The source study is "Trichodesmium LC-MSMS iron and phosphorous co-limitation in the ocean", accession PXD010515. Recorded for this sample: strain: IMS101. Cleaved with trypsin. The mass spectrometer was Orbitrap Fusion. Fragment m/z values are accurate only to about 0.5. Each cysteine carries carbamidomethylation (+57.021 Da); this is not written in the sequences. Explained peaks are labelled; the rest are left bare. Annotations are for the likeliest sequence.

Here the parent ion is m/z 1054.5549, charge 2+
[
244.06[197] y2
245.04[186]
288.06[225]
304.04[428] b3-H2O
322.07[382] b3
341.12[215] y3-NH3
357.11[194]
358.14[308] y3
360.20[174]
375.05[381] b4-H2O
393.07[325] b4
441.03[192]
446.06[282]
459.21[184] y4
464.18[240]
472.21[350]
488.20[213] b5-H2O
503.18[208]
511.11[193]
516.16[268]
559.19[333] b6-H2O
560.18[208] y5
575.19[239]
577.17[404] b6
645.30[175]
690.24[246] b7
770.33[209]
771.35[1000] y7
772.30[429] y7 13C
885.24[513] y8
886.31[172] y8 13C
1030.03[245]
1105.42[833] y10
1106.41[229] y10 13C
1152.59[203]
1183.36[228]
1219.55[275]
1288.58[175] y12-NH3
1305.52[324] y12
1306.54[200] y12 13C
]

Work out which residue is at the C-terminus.
Residue: lysine (K).

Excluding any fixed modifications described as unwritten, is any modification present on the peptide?
No, there is none to report.

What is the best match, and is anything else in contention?
SSFAIALISLGYNPNTTNPK
Confidence: 99%

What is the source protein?
Extracellular solute-binding protein, family 1 (Tery_2816, Q110T2), residues 173 to 192.

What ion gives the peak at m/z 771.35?
The m/z 771.35 peak is y7, meaning the last 7 residues (PNTTNPK), charge 1+.